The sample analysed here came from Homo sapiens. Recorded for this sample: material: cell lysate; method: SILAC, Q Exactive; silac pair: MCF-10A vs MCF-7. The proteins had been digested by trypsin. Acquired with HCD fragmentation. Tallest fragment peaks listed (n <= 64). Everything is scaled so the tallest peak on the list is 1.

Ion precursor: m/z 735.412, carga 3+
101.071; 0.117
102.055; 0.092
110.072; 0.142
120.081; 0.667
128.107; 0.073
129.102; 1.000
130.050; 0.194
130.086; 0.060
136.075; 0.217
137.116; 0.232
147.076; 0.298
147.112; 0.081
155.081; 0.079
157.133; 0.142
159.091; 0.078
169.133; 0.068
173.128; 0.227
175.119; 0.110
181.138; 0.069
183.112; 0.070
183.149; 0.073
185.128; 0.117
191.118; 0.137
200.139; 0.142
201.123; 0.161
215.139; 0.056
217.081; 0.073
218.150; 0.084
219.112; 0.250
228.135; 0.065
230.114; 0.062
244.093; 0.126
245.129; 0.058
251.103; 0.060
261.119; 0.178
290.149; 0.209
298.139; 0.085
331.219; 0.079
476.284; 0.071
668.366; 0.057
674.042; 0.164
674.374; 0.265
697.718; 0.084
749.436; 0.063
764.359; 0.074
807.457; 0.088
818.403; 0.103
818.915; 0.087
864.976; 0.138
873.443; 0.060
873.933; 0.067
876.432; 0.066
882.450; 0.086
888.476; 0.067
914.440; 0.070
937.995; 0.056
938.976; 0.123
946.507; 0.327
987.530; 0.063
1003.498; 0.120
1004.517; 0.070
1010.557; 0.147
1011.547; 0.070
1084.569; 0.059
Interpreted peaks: 129.102 y1-H2O | 946.507 y16++ | 674.374 y17+++ isotope | 136.075 imm(Y) | 674.042 y17+++ | 201.123 y2-NH3 | 1010.557 y17++ | 200.139 y2-H2O | 157.133 a2 | 864.976 y15++ | 185.128 b2 | 101.071 imm(Q) | 102.055 imm(E) | 807.457 y14++ | 218.150 y2 | 697.718 y18+++ | 147.112 y1 | 476.284 b4 | 130.086 y1-NH3 | 937.995 y16-NH3++
Top hit: LAKYN[+0.9840]QLLRIEEELGSKAK (prob. 0.80); LAKYNQ[+0.9840]LLRIEEELGSKAK (prob. 0.10)
Observed mass: 2203.214 Da